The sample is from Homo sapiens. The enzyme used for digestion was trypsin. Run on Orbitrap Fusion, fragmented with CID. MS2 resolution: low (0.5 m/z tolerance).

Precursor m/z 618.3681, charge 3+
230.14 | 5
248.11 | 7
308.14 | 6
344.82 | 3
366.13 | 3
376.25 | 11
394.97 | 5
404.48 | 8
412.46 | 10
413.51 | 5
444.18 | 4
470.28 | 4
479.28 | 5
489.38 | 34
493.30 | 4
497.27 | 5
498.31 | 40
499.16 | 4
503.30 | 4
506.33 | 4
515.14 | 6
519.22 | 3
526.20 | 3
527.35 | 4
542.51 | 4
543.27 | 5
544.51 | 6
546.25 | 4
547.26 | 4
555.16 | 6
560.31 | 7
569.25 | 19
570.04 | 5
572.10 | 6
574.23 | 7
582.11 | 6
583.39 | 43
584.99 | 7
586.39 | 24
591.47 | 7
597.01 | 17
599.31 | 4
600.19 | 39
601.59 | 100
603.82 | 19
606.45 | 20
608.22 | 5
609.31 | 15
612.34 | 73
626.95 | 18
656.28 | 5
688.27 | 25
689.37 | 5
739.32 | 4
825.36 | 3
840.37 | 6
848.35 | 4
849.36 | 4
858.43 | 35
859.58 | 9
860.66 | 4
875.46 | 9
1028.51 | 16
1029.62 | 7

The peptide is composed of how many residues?
12 amino acid residues.

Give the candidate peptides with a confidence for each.
(tmt)-TLVLSDK(ac)HSPQK(tmt)
Confidence: 0.99

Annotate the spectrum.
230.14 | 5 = unassigned
248.11 | 7 = unassigned
308.14 | 6 = unassigned
344.82 | 3 = unassigned
366.13 | 3 = unassigned
376.25 | 11 = y1
394.97 | 5 = unassigned
404.48 | 8 = unassigned
412.46 | 10 = unassigned
413.51 | 5 = unassigned
444.18 | 4 = b2
470.28 | 4 = unassigned
479.28 | 5 = unassigned
489.38 | 34 = y6-H2O++
493.30 | 4 = unassigned
497.27 | 5 = unassigned
498.31 | 40 = y6++
499.16 | 4 = unassigned
503.30 | 4 = unassigned
506.33 | 4 = unassigned
515.14 | 6 = unassigned
519.22 | 3 = unassigned
526.20 | 3 = unassigned
527.35 | 4 = unassigned
542.51 | 4 = unassigned
543.27 | 5 = b3
544.51 | 6 = unassigned
546.25 | 4 = unassigned
547.26 | 4 = unassigned
555.16 | 6 = unassigned
560.31 | 7 = unassigned
569.25 | 19 = unassigned
570.04 | 5 = unassigned
572.10 | 6 = unassigned
574.23 | 7 = unassigned
582.11 | 6 = unassigned
583.39 | 43 = b8++
584.99 | 7 = unassigned
586.39 | 24 = unassigned
591.47 | 7 = unassigned
597.01 | 17 = unassigned
599.31 | 4 = y8++
600.19 | 39 = unassigned
601.59 | 100 = unassigned
603.82 | 19 = unassigned
606.45 | 20 = unassigned
608.22 | 5 = unassigned
609.31 | 15 = unassigned
612.34 | 73 = p-H2O+++
626.95 | 18 = b9++
656.28 | 5 = unassigned
688.27 | 25 = y4
689.37 | 5 = y4 M+1
739.32 | 4 = b11++
825.36 | 3 = y5
840.37 | 6 = unassigned
848.35 | 4 = unassigned
849.36 | 4 = unassigned
858.43 | 35 = b6
859.58 | 9 = b6 M+1
860.66 | 4 = unassigned
875.46 | 9 = unassigned
1028.51 | 16 = b7
1029.62 | 7 = b7 M+1

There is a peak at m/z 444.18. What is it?
It is b2 at m/z 444.18: the first 2 residues (TL), charge 1+.

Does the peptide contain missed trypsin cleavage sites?
Zero.

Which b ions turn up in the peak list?
b2, b3, b6, b7, b8, b9 and b11.

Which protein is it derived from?
Histone-lysine N-methyltransferase 2C (KMT2C, Q8NEZ4), residues 2803 to 2814.